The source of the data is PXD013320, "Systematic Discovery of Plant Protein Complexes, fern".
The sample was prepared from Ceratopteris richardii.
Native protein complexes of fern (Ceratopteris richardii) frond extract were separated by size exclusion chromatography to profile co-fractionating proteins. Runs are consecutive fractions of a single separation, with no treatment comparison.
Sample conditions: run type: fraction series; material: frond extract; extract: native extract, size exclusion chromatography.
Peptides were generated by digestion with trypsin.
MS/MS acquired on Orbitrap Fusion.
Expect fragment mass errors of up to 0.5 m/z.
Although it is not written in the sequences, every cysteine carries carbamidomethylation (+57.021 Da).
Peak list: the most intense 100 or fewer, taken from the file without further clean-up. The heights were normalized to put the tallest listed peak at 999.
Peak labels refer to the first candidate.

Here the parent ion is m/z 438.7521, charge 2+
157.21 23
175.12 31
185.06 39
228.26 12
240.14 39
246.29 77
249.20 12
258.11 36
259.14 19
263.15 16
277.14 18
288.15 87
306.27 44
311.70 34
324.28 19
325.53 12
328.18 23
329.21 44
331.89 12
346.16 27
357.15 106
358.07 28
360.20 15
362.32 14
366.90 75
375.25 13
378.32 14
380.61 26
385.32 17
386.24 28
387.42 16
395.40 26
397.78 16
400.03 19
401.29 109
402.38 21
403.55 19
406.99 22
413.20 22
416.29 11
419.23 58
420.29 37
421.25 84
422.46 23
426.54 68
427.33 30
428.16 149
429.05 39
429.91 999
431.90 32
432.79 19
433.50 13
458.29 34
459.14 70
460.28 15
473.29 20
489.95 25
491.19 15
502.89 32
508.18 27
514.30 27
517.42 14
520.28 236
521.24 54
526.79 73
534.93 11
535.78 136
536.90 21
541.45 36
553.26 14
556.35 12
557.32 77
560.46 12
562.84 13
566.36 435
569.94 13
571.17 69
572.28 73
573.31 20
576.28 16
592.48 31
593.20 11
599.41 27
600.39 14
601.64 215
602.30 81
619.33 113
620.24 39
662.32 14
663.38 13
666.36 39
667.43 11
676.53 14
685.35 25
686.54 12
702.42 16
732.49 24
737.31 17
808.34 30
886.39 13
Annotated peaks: y1 (175.12); y2 (306.27); y3 (419.23); y4 (520.28); y5 (619.33); y6 (732.49); b3 (258.11); b4 (357.15); b5 (458.29); y2-H2O (288.15); y5-NH3 (602.30); b3-H2O (240.14); a4 (329.21); y3-H2O or y7-H2O²⁺ (401.29); p-H2O²⁺ (429.91); b4 isotope (358.07); y4 isotope (521.24); y5 isotope (620.24)
Peptide call: GSLVTLMR (almost certain, 99%)
PTMs: none
Elemental formula: C37H69N11O11S
Precursor error: -0.3 ppm
Matched intensity: 42%
Cleavages seen: 6 of 7
Protein: soluble epoxide hydrolase (KP509_38G056900, A0A8T2Q4W1)
Protein positions: 135-142
Precursor neutral mass: 875.490 Da